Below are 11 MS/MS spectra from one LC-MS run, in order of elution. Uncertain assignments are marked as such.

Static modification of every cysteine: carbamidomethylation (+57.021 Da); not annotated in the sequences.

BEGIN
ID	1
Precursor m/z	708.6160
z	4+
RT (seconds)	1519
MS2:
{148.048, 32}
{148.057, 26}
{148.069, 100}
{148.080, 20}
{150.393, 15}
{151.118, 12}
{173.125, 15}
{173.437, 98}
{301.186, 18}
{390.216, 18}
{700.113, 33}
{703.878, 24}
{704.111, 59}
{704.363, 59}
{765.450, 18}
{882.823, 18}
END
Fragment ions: nothing assigned
Proposed peptides: unknown

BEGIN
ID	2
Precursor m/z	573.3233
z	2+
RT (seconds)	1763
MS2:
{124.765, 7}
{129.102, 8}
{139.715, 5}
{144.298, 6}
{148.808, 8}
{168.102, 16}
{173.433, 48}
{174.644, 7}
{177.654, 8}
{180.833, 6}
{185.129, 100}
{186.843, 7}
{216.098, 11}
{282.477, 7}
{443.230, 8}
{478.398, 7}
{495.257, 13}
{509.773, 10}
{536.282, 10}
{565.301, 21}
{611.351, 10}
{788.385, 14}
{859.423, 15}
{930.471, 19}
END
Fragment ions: nothing assigned
Proposed peptides: unassigned

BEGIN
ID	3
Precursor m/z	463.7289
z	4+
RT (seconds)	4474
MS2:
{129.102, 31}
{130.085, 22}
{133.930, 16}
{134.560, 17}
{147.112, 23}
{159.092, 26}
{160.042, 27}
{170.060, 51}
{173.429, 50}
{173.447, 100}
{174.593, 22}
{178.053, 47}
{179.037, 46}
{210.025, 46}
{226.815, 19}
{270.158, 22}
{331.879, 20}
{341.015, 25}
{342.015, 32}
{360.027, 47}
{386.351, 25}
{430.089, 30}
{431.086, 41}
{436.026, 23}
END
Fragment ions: nothing assigned
Proposed peptides: no reliable match

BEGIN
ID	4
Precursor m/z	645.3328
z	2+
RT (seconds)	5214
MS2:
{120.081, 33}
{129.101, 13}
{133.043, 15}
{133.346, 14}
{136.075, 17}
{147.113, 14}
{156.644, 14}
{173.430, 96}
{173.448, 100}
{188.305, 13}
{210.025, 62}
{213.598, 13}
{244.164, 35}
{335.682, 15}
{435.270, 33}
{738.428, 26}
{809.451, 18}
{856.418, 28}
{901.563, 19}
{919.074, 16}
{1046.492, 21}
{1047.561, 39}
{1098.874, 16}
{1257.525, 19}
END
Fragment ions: nothing assigned
Proposed peptides: unknown

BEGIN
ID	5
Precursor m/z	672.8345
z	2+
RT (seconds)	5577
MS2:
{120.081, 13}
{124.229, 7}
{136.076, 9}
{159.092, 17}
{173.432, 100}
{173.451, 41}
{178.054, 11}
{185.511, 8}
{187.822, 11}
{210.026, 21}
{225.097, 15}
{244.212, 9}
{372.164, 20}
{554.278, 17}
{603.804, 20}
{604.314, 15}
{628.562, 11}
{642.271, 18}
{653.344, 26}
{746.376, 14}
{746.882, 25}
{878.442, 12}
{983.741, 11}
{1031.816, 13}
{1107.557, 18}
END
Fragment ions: nothing assigned
Proposed peptides: no confident match

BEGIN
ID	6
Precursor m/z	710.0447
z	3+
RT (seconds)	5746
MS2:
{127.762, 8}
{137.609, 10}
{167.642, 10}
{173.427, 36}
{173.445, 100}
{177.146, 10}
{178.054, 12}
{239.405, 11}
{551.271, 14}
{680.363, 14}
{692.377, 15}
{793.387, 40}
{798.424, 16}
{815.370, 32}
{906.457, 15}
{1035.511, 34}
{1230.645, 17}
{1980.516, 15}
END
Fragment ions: nothing assigned
Proposed peptides: unidentified

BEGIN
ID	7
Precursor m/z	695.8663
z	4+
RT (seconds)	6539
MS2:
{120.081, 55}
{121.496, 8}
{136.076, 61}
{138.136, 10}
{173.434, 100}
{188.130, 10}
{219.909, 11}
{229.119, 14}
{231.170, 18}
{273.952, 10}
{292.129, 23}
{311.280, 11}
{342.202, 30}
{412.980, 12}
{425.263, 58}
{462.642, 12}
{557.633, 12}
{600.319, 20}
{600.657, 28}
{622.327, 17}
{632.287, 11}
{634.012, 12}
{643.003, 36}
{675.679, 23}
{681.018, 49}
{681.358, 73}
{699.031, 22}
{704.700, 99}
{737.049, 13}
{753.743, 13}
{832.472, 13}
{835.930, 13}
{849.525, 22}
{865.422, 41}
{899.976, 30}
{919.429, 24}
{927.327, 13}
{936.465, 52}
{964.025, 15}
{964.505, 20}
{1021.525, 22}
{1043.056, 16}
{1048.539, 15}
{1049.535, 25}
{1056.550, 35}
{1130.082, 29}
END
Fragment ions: nothing assigned
Proposed peptides: unassigned

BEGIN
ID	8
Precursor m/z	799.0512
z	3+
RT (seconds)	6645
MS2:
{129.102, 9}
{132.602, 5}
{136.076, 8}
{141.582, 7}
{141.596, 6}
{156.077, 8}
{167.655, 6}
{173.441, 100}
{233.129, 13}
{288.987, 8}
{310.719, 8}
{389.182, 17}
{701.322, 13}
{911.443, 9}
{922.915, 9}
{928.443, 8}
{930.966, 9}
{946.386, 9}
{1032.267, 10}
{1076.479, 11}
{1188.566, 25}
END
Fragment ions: nothing assigned
Proposed peptides: no peptide assigned

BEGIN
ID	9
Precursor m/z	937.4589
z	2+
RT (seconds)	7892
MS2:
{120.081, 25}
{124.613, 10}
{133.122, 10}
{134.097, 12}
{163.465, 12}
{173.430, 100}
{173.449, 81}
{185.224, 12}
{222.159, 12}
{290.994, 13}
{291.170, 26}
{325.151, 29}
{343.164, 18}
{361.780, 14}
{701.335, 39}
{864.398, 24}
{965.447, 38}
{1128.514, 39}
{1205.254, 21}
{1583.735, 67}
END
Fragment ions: nothing assigned
Proposed peptides: unknown

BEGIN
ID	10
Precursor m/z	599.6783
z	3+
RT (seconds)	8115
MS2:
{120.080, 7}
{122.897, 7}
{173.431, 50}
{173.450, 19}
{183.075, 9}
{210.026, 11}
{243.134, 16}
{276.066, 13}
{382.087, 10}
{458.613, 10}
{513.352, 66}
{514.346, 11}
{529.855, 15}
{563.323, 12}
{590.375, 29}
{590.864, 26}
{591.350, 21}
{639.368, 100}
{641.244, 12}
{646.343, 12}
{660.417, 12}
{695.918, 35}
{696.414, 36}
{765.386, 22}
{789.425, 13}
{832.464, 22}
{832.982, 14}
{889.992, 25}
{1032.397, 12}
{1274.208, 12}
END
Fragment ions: nothing assigned
Proposed peptides: no peptide assigned

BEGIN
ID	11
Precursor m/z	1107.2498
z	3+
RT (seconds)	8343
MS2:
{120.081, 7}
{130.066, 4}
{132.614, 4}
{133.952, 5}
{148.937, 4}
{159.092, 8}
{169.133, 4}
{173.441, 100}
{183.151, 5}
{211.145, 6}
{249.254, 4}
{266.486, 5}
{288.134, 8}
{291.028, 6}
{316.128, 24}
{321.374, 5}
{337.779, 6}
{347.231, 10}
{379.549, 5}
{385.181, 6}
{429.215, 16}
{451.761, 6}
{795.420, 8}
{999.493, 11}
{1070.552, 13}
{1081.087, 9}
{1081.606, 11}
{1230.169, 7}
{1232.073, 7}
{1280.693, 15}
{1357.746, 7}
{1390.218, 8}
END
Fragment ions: nothing assigned
Proposed peptides: none found
Several fragments fit a peptide of similar m/z: WELLQQM[+15.9949]NVGTRPINLEPIFQGYIDSLK, 3+, precursor 1106.91. Ions: b2 316.128, y3 347.231, b3 429.215, y7 795.420, y9 1070.552, y11 1280.693

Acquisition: Taxon: Mus musculus. Experimental condition: material: testis lysate; treatment: SLX/SLXL1 antibody immunoprecipitation. Proteolysis was carried out with trypsin. These are HCD spectra.